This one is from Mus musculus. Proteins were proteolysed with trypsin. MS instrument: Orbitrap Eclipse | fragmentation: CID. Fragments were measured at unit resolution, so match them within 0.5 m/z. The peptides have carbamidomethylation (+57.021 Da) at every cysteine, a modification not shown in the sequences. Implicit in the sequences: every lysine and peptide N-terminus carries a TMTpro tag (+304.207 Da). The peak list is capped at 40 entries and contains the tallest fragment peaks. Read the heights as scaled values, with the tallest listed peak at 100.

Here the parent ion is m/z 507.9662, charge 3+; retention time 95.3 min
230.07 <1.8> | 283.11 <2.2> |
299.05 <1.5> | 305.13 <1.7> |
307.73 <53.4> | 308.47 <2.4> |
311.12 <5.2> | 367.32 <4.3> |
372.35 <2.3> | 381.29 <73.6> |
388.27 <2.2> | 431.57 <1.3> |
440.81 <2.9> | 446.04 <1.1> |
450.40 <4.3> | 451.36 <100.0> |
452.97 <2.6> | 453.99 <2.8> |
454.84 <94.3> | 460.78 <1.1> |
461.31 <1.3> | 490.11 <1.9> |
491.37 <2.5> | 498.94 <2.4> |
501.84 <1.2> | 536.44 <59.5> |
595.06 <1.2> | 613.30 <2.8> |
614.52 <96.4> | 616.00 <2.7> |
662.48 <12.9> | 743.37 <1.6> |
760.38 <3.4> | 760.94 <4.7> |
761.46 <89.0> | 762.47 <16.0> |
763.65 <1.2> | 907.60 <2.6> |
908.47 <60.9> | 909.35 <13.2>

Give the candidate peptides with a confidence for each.
IEDVFYK 0.95

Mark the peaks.
y1 at 451.36, y2 at 614.52, y2++ at 307.73, b3 at 662.48, b4++ at 381.29, b5 at 908.47, b5++ at 454.84, b6++ at 536.44, y3 or b4 at 761.46, b5 isotope at 909.35